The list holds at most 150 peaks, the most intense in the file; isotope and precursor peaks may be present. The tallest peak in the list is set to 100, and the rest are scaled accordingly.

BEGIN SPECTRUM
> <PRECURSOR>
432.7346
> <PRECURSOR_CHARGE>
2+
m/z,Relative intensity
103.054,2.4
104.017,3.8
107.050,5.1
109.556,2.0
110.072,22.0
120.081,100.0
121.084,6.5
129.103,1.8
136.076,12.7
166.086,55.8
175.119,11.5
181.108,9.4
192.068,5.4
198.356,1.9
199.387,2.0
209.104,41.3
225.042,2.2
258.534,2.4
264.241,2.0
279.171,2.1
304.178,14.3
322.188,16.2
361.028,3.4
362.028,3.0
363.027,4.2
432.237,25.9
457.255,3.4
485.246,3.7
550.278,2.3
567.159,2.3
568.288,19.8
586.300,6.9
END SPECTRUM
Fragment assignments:
120.081: Imm-F
166.086: y1
209.104: b2
110.072: Imm-H
568.288: b5-H2O
322.188: b3
304.178: b3-H2O
136.076: Imm-Y
181.108: a2
586.300: b5
121.084: Imm-F iso1
485.246: b4
457.255: a4
279.171: y2
Shortlist:
* HALYTLF (0.95)
Chemical formula: C43H61N9O10; Calculated monoisotopic mass: 863.4541 Da; Explained intensity: 79%; Bonds covered: 5 of 6; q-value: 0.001; Protein match: Aspartate aminotransferase (aspB, P53001); Protein positions: 101-107; Taxon: Bacillus subtilis; Observed mass: 863.455 Da; Termini: one end was not made by the enzyme

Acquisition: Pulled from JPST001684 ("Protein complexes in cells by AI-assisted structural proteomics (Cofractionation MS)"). Organism(s): Bacillus subtilis subsp. subtilis str. 168. Experimental condition: strain: 168. Protein cleavage by trypsin. Note that the instrument was Q Exactive.